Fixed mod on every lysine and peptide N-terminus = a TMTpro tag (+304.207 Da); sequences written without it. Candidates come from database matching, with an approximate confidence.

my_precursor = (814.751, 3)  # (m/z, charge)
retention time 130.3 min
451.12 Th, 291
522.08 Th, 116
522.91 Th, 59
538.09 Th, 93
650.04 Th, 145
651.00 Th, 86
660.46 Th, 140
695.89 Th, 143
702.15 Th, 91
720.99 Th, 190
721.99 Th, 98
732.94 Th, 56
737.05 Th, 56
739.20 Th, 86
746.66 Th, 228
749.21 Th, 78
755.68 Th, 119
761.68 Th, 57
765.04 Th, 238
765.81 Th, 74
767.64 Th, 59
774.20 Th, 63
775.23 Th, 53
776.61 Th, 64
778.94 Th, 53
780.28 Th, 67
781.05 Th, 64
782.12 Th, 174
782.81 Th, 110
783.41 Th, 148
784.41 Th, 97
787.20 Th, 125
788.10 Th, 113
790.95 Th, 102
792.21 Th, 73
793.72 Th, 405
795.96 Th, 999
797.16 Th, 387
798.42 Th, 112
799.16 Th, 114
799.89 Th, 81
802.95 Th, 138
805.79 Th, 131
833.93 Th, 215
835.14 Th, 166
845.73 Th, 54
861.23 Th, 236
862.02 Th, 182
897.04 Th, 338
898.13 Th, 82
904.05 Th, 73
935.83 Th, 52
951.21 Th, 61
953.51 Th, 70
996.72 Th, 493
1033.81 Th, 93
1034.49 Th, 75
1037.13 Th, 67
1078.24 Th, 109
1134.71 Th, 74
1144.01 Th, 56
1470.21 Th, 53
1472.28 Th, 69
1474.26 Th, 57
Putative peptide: TNDVAGDGTTTATVLAQAM(+31.99)IR
Assignment confidence: uncertain, 40%
Other contenders: other [uncertain, 60%]
Annotation: y3 +M(+31.99)IR 451.12 | y4 +A 522.08 | y5 +Q 650.04 | y6 +A 720.99 | y15 2+ 790.95 | b13 2+ 755.68 | b15 2+ +VL 861.23 | b16 2+ +A 897.04 | b18 2+ +QA 996.72 | b19 2+ +M(+31.99) 1078.24 | b20 2+ +I 1134.71 | y17-H2O 2+ 845.73 | b5-H2O 787.20 | b14-H2O 2+ 795.96 | b12-H2O 2+ or y13-H2O 2+ 695.89 | y6 isotope 721.99

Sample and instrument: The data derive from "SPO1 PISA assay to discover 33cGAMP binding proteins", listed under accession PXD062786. This sample is of Bacillus phage SPO1 origin. Sample details: material: phage-infected cell lysate; extract: soluble protein after heat treatment (PISA); multiplexed conditions: buffer control, 3′3′-cGAMP 200 µM, 3′3′-cGG 200 µM; heat gradient 48–58 °C. Digestion: trypsin. How were the spectra acquired? On Orbitrap Eclipse, using CID. Low-resolution MS/MS; allow 0.5 m/z on fragment masses.